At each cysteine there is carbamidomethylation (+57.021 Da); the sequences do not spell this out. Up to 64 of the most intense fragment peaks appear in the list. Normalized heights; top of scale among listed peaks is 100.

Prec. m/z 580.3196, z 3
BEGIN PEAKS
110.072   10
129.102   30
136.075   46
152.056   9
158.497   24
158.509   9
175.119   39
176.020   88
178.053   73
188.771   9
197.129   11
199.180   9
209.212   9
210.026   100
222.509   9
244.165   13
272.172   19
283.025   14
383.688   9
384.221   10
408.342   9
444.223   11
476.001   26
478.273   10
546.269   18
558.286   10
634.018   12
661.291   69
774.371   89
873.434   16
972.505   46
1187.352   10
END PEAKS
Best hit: ILNNNVVVVIDDQQR
ID confidence: 90%
Modifications: none; Chemical formula: C74H127N23O25; Matched intensity: 33%; Bonds covered: 6 of 14; Protein: Cryptic beta-glucoside bgl operon antiterminator (bglG, P11989); Position in protein: 8-22; Protein's organism: Escherichia coli; Residues whose order the peaks leave open: I1-V7, D12-Q14
Identified fragments:
175.119,y1
199.180,a2
546.269,y4
661.291,y5
774.371,y6
873.434,y7
972.505,y8

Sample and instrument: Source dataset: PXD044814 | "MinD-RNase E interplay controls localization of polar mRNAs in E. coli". The material is from Escherichia coli. Minicells purified and lysed; anti-GFP pull-down of MS2-GFP-bound mRNA-protein complexes; on-bead trypsin digestion, C18 stage tips; nano-UPLC (Easy-nLC1000) 240-min gradient on Q Exactive Plus, HCD; MaxQuant/Perseus analysis. Conditions of this sample: strain: chi1488 (minicell-producing); material: minicells (cell poles); extract: anti-GFP pull-down of MS2-GFP-bound RNA, on-bead tryptic digest. Proteolysis: trypsin. Instrument for these spectra: Q Exactive Plus. Where isotope peaks gave a fragment's charge, it was converted to its singly charged m/z.